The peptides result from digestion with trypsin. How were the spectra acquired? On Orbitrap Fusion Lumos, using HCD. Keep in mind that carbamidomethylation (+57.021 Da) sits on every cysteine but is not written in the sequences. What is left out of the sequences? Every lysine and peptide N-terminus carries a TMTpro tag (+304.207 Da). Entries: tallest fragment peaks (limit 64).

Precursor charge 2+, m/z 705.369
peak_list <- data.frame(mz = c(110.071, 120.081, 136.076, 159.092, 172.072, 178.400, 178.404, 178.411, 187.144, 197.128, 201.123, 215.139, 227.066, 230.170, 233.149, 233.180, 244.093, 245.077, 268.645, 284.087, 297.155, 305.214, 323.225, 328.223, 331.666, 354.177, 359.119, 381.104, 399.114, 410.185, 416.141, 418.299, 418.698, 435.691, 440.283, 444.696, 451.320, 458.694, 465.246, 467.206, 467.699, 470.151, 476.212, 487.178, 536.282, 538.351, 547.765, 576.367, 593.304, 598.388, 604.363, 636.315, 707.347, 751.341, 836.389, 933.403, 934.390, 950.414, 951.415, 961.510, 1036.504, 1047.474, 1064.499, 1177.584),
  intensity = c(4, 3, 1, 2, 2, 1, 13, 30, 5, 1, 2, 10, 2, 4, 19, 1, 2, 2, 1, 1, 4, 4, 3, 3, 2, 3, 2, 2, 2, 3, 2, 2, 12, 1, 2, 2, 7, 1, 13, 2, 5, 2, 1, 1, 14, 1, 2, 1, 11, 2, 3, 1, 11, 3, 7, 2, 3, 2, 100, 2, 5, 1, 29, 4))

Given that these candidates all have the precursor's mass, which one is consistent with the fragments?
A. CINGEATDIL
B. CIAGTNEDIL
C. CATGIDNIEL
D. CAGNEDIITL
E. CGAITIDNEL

The answer is D, CAGNEDIITL.

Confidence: 99%
Peak identities: 233.149 (y2 +TL), 465.246 (b1 +C), 536.282 (b2 +A), 593.304 (b3 +G), 707.347 (b4 +N), 836.389 (b5 +E), 951.415 (b6 +D), 1064.499 (b7 +I), 1177.584 (b8 +I), 215.139 (y2-H2O), 328.223 (y3-H2O), 933.403 (b6-H2O), 934.390 (b6-NH3), 1047.474 (b7-NH3), 1036.504 (a7), 172.072 (int. GN), 227.066 (int. ED-H2O), 244.093 (int. NE), 245.077 (int. ED), 359.119 (int. NED), 416.141 (int. GNED), 305.214 (cleaved tag)